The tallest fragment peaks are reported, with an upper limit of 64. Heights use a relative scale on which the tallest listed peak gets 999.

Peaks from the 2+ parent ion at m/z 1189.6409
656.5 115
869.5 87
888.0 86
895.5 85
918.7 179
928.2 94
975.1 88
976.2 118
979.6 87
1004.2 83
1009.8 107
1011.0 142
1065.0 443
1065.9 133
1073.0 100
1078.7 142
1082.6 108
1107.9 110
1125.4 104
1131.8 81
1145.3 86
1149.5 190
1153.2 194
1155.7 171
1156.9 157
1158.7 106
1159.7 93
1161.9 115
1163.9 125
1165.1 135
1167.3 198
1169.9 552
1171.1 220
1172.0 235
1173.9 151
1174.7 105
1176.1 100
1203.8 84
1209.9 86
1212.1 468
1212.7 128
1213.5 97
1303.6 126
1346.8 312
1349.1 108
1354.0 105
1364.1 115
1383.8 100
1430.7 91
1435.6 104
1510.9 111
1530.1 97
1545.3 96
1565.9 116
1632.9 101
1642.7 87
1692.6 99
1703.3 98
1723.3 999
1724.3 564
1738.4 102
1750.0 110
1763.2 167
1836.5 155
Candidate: GDLGAELPIEDVPLLQDEIITK (weak, 60%)
Explained peaks: b7 at 656.5 | y9 at 1073.0 | y10 at 1169.9 | b12 at 1209.9 | y12 at 1383.8 | y15 at 1723.3 | y15 M+1 at 1724.3 | y16 at 1836.5

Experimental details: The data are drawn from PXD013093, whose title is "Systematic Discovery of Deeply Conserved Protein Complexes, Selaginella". Origin (species): Selaginella moellendorffii. Sample details: run type: fraction series; material: green tissue; extract: native protein extract, size exclusion chromatography; fraction: SEC fraction 06. The protein sample was treated with trypsin for digestion. For these measurements the instrument was Orbitrap Fusion Lumos. MS2 resolution: low (0.5 m/z tolerance).